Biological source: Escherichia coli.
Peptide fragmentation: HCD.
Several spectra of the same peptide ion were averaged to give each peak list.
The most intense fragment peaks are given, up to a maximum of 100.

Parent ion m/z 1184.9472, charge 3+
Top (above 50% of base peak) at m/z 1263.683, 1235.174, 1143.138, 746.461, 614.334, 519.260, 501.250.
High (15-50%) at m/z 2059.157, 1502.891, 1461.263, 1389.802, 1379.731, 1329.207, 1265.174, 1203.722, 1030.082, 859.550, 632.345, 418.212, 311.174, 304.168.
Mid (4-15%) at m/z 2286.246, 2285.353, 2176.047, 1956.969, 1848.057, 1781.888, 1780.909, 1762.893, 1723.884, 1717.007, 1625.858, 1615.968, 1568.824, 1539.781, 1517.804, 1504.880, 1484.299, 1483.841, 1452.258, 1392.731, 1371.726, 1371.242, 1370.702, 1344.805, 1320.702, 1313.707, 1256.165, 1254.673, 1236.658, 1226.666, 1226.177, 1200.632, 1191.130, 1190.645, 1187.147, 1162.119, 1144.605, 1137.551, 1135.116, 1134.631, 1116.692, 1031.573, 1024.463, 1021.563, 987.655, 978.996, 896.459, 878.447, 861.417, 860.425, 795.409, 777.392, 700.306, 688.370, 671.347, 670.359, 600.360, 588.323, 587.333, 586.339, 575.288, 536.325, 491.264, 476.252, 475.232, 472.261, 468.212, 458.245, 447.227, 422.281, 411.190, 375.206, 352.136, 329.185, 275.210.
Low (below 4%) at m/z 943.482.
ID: (+43.01)-FLNTLYTMGPSPEPNMTILWSEKLPLNFKK - firm, 99%
Elemental formula: C165H254N38O45S2
Bonds covered: 22 of 29
Source protein: Formate acetyltransferase 1 (pflB, P09373)
Organism: Escherichia coli
Fragment ions:
* 1263.683 = y22++
* 614.334 = b5-H2O+
* 501.250 = b4-H2O+
* 519.260 = b4+
* 746.461 = y6+
* 1235.174 = y21++
* 1143.138 = y19++
* 1379.731 = y24++
* 632.345 = b5+
* 1030.082 = y17++
* 1329.207 = y23++
* 1461.263 = y25++
* 2059.157 = y17+
* 1502.891 = y12+
* 1203.722 = y10+
* 1389.802 = y11+
* 304.168 = b2+
* 311.174 = internal LNT-H2O
* 418.212 = b3+
* 859.550 = y7+
* 329.185 = internal LNT
* 795.409 = b6+
* 878.447 = b7-H2O+
* 896.459 = b7+
* 1226.666 = y21-NH3++
* 1615.968 = y13+
* 1717.007 = y14+
* 1517.804 = y26++
* 1254.673 = y22-H2O++
* 1320.702 = y23-NH3++
* 600.360 = internal PLNFK
* 375.206 = internal LNF
* 536.325 = y4+
* 1116.692 = y9+
* 411.190 = internal PSPE
* 1452.258 = y25-H2O++
* 1226.177 = y21-H2O++
* 422.281 = y3+
* 1848.057 = y15+
* 670.359 = internal PNMTIL
* 275.210 = y2+
* 777.392 = b6-H2O+
* 1021.563 = y17-NH3++
* 491.264 = a4+
* 472.261 = internal PLNF